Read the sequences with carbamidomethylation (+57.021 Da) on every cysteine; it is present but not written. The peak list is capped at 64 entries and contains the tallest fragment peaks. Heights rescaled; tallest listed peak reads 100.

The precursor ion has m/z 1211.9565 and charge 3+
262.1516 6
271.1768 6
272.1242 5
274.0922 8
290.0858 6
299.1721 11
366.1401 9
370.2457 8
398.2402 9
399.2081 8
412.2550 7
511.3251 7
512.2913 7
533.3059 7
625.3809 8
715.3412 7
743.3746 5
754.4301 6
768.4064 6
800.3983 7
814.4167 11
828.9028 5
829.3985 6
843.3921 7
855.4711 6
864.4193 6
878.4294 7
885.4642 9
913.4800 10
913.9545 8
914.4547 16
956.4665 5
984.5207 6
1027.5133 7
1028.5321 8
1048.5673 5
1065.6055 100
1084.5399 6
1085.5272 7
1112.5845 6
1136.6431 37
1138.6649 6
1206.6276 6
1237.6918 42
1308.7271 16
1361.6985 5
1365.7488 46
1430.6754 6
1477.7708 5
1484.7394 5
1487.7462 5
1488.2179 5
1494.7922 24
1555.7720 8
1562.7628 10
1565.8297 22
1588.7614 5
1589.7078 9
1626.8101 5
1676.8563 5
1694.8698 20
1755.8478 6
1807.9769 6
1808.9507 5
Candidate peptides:
1) VAAGVLCELAQDKEAAEAIEAEGATAPLTELLHSR (99%)
Formula: C155H257N43O55S | Monoisotopic mass: 3632.8356 Da | Mass error: +3.3 ppm | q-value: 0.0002
Peak annotations:
262.1516 6 y2
271.1768 6 a4
272.1242 5 internal EAA
274.0922 8 ?
290.0858 6 ?
299.1721 11 b4
366.1401 9 ?
370.2457 8 a5
398.2402 9 b5
399.2081 8 y3
412.2550 7 ?
511.3251 7 b6
512.2913 7 y4
533.3059 7 y9(2+)
625.3809 8 y5
715.3412 7 ?
743.3746 5 ?
754.4301 6 y6
768.4064 6 ?
800.3983 7 b8
814.4167 11 ?
828.9028 5 ?
829.3985 6 ?
843.3921 7 ?
855.4711 6 y7
864.4193 6 ?
878.4294 7 b17(2+)
885.4642 9 ?
913.4800 10 b9
913.9545 8 b18(2+)
914.4547 16 b18(2+) M+1
956.4665 5 ?
984.5207 6 b10
1027.5133 7 ?
1028.5321 8 ?
1048.5673 5 y9-NH3
1065.6055 100 y9
1084.5399 6 ?
1085.5272 7 ?
1112.5845 6 b11
1136.6431 37 y10
1138.6649 6 ?
1206.6276 6 ?
1237.6918 42 y11
1308.7271 16 y12
1361.6985 5 ?
1365.7488 46 y13
1430.6754 6 ?
1477.7708 5 y14-NH3
1484.7394 5 b14
1487.7462 5 ?
1488.2179 5 ?
1494.7922 24 y14
1555.7720 8 b15
1562.7628 10 ?
1565.8297 22 y15
1588.7614 5 ?
1589.7078 9 ?
1626.8101 5 b16
1676.8563 5 y16-H2O
1694.8698 20 y16
1755.8478 6 b17
1807.9769 6 ?
1808.9507 5 ?

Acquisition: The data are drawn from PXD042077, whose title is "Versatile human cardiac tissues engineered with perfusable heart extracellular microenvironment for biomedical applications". Biological source: Sus scrofa domesticus. The sample: material: decellularized heart extracellular matrix hydrogel. Proteins were proteolysed with trypsin. Instrument: Q Exactive HF (fragmentation by HCD).